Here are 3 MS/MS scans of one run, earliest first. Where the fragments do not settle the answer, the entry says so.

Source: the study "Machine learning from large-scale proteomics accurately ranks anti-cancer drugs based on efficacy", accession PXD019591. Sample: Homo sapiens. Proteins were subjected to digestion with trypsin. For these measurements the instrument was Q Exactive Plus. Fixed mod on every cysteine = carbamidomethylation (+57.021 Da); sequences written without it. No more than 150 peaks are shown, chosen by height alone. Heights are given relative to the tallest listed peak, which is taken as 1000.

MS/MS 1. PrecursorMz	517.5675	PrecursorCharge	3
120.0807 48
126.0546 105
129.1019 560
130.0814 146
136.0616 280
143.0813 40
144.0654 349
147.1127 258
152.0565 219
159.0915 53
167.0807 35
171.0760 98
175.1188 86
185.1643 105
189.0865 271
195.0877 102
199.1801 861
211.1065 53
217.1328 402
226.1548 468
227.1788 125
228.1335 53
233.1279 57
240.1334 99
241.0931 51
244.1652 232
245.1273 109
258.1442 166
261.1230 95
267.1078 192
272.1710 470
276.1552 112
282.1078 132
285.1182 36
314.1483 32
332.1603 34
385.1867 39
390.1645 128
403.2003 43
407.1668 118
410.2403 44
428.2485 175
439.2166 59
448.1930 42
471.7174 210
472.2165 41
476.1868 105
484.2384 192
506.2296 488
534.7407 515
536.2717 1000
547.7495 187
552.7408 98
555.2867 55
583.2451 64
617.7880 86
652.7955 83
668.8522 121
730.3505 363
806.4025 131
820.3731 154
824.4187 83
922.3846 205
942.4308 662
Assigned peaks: 536.2717: y4, 199.1801: a2, 942.4308: y8, 129.1019: y1-H2O, 506.2296: y9-H3PO4++, 730.3505: y6, 147.1127: y1, 471.7174: y8++, 258.1442: y2-H2O, 390.1645: internal PYE, 407.1668: internal PDGH, 276.1552: y2, 439.2166: y3, 211.1065: y3-H2O++, 472.2165: y8++ 13C
Peptide call: ILNTS(ph)PDGHPYEK (confidence 0.98)
Modifications: phosphorylation on S5
Chemical formula: C65H100N17O25P
Backbone bonds with an ion: 6 of 12

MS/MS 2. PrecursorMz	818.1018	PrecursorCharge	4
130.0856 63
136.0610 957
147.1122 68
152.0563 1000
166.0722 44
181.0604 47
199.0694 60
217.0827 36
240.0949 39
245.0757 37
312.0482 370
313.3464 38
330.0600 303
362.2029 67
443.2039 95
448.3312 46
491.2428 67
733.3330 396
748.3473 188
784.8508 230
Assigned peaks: 733.3330: y12++, 748.3473: y6, 443.2039: y7++, 147.1122: y1, 362.2029: y3, 491.2428: y4, 130.0856: y1-NH3, 245.0757: b2, 217.0827: a2
Peptide call: EDS(ph)TSIKGNSDQDSFLHENSLHQEESQK (confidence 0.20); alternatively EDSTS(ph)IKGNSDQDSFLHENSLHQEESQK (confidence 0.20); alternatively EDSTSIKGNS(ph)DQDSFLHENSLHQEESQK (confidence 0.20); alternatively EDSTSIKGNSDQDS(ph)FLHENSLHQEESQK (confidence 0.20)

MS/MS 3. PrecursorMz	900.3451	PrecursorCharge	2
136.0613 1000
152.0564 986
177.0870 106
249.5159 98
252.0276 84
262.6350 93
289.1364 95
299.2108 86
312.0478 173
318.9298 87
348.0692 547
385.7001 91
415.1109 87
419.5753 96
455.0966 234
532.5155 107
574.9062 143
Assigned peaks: 177.0870: y2, 289.1364: b2
Peptide call: KCQTLFGFDS(ph)DDESA (confidence 0.35); alternatively KCQT(ph)LFGFDSDDESA (confidence 0.20); alternatively KCQTLFGFDSDDES(ph)A (confidence 0.05)